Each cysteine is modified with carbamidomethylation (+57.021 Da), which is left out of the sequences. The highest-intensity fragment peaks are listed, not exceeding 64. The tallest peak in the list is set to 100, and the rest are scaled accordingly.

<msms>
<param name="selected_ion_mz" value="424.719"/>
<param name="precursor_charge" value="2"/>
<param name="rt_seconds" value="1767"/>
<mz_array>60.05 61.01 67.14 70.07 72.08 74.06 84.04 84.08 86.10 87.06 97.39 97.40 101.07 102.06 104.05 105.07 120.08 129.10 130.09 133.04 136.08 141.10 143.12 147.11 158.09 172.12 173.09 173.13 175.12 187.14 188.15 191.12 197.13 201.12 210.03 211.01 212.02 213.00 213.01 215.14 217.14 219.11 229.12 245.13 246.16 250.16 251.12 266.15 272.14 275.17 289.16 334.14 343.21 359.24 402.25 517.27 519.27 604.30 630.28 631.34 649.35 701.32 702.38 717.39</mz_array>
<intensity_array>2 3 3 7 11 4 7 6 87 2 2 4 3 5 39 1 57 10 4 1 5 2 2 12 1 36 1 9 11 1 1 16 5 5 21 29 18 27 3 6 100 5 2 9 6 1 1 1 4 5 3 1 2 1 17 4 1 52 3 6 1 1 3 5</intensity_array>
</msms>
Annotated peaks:
175.12	y1
289.16	y2
402.25	y3
517.27	y4
604.30	y5
717.39	y6
245.13	b2
158.09	y1-NH3
272.14	y2-NH3
217.14	a2
173.13	internal IS-CO
201.12	internal IS
229.12	internal DI
60.05	imm(S)
86.10	imm(L/I)
87.06	imm(N)
104.05	imm(M)
Interpretation: MISDINR
Certainty: 0.99
Modified residues: none
Calculated monoisotopic mass: 847.4222 Da
Intensity explained: 50%
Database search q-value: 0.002
Source protein: Alpha-actinin (PLOB_00047588, A0ABN8PTB9)
Species: Porites lobata
Residues whose order the peaks leave open: none

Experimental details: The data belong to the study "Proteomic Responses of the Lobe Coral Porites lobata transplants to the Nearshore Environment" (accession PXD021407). Sampled organism(s): Porites lobata. Recorded for this sample: material: coral fragment; extract: host S9 post-mitochondrial protein fraction, tryptic digest. Digestion protease: trypsin. The spectra come from Q Exactive, and fragmentation was by HCD.